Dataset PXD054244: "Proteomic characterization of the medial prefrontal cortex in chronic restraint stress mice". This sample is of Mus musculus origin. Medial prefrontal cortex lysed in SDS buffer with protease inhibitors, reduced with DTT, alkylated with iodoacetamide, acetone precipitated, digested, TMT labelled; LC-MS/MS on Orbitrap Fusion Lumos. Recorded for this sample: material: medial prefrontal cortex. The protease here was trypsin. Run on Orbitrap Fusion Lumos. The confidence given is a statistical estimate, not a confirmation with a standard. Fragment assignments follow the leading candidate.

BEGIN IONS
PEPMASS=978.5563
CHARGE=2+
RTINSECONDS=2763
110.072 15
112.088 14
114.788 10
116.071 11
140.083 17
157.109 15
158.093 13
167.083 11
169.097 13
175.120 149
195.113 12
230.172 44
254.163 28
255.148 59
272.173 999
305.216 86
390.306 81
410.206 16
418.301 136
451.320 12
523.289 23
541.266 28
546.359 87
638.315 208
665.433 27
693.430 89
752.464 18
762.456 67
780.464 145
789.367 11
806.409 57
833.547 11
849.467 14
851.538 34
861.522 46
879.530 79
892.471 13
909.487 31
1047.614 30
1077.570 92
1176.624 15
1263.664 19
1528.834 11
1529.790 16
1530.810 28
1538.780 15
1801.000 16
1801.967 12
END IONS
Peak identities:
* 175.12 = y1
* 272.17 = y2
* 909.49 = y8
* 1077.57 = y10
* 1176.62 = y11
* 1263.66 = y12
* 1538.78 = y14
* 418.30 = b1
* 546.36 = b2
* 693.43 = b3
* 780.46 = b4
* 879.53 = b5
* 1047.61 = b7
* 157.11 = y1-H2O
* 158.09 = y1-NH3
* 254.16 = y2-H2O
* 255.15 = y2-NH3
* 762.46 = b4-H2O
* 861.52 = b5-H2O
* 390.31 = a1
* 665.43 = a3
* 752.46 = a4
* 851.54 = a5
* 169.10 = internal-PA
* 195.11 = internal-PP
* 410.21 = internal-PPSQ
* 523.29 = internal-PPSQL
* 541.27 = internal-PSQLD
* 638.32 = internal-PPSQLD
* 112.09 = R-NH3 immonium
* 305.22 = intact tag
Proposed sequence: [TMTpro]-IQFSVPAPPSQLDPR, probability 99%
Modifications: a TMTpro tag on the N-terminus
Error: +9.2 ppm
Matched intensity: 90%
Bond coverage: 8 of 14
From protein: Protein phosphatase 1 regulatory subunit 1B (Ppp1r1b, Q60829)
Protein positions: 9-23
Order taken from the database: P6-A7, P8-D13